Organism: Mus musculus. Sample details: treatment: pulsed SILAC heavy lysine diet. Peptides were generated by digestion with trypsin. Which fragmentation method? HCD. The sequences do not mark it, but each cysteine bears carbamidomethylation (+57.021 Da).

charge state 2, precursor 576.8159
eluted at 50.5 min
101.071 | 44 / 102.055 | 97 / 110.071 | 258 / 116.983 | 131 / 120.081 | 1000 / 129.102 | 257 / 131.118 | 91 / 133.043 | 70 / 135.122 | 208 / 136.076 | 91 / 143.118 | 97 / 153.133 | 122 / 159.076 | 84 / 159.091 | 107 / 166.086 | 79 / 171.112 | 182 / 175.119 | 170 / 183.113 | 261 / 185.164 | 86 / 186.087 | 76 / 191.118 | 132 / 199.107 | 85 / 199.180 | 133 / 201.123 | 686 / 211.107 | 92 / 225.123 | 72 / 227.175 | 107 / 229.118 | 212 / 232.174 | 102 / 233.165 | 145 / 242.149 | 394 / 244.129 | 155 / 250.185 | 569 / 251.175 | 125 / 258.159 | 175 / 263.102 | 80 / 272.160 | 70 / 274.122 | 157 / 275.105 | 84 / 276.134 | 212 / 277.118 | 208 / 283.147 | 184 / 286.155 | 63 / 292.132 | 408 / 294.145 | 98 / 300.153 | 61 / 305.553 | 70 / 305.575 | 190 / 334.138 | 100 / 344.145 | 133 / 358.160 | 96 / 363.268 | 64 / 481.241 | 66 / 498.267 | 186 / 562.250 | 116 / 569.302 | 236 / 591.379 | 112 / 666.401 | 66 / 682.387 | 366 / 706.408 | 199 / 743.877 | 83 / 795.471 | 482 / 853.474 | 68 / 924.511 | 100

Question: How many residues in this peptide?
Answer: Peptide length = 10 residues.

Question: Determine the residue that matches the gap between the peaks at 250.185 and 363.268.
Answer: Peak-to-peak difference 113.083; matches leucine or isoleucine (L/I), residue mass 113.084.

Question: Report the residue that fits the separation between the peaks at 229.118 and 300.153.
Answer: A gap of 71.035 fits alanine (A), residue mass 71.037.

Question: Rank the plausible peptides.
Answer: EVAFDVEIPK(+6), 99%

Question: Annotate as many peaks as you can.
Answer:
102.055 → a1
120.081 → immonium F
135.122 → y1-H2O
153.133 → y1
201.123 → a2
211.107 → b2-H2O
229.118 → b2
232.174 → y2-H2O
250.185 → y2
272.160 → a3
300.153 → b3
334.138 → internal AFD
344.145 → internal DVE
363.268 → y3
562.250 → b5
591.379 → y5
706.408 → y6
853.474 → y7
924.511 → y8

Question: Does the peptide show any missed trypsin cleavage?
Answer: No site was missed.

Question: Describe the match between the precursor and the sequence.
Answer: Expected m/z 576.8158; deviation +0.2 ppm.